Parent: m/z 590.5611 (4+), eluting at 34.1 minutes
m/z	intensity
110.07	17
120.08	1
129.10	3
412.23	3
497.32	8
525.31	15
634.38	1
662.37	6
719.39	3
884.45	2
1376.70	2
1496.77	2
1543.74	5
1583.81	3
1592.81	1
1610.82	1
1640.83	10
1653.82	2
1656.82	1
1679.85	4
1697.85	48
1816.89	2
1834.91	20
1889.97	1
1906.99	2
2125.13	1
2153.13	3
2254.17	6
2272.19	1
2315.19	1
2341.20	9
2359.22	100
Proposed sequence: RAPSIHGGSGGRGVSVSSTRFVTS (90%)
Mods: none; Elemental formula: C98H163N35O33; Matched intensity: 92%; Protein: Keratin, type I cytoskeletal 19 (Krt19, P19001); Taxon: Mus musculus; Residues whose order the peaks leave open: R1-S4, G10-S15, S17-R20, F21-V22
What each peak is: 884.45 y8, 1496.77 y15, 1583.81 y16, 1640.83 y17, 1697.85 y18, 1834.91 y19, 412.23 b4, 525.31 b5, 662.37 b6, 719.39 b7, 1376.70 b15, 1906.99 b20, 2153.13 b22, 2254.17 b23, 1679.85 y18-H2O, 1816.89 y19-H2O, 1889.97 b20-NH3, 497.32 a5, 634.38 a6, 2125.13 a22, 2359.22 precursor, 110.07 imm. H, 120.08 imm. F

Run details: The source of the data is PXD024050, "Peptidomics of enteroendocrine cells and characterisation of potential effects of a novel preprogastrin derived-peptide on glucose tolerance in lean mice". Material from Mus musculus was analysed. No digest: the peptides were measured without adding a protease. MS used: Q Exactive.